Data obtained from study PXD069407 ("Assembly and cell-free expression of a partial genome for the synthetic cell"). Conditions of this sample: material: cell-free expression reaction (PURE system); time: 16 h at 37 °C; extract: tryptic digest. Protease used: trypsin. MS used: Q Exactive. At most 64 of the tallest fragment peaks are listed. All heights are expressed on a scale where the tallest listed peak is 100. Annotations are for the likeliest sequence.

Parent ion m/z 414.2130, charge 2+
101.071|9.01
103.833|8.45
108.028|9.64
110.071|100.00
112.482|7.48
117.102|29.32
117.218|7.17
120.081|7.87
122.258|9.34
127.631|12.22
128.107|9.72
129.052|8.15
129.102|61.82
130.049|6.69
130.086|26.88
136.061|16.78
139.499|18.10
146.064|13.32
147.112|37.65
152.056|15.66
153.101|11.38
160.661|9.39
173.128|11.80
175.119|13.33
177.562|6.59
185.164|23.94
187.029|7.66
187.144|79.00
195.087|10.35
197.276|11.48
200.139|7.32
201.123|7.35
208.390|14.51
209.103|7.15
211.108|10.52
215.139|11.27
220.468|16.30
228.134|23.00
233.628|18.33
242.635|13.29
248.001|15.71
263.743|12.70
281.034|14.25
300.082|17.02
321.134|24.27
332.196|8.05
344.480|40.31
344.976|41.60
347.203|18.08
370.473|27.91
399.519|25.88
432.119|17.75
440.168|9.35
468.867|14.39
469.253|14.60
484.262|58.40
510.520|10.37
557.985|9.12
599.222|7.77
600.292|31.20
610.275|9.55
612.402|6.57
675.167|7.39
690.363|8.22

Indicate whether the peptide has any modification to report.
Nope.

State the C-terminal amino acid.
K, that is, lysine.

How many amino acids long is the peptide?
A total of 8 residues.

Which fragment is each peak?
y1+	147.112
y7+	690.363
b2+	195.087
b4+	440.168
b6+	610.275
y1-H2O+	129.102
y1-NH3+	130.086
y2-H2O+	200.139
y2-NH3+	201.123
imm(H)	110.071

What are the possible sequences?
HGNMLGAK - firm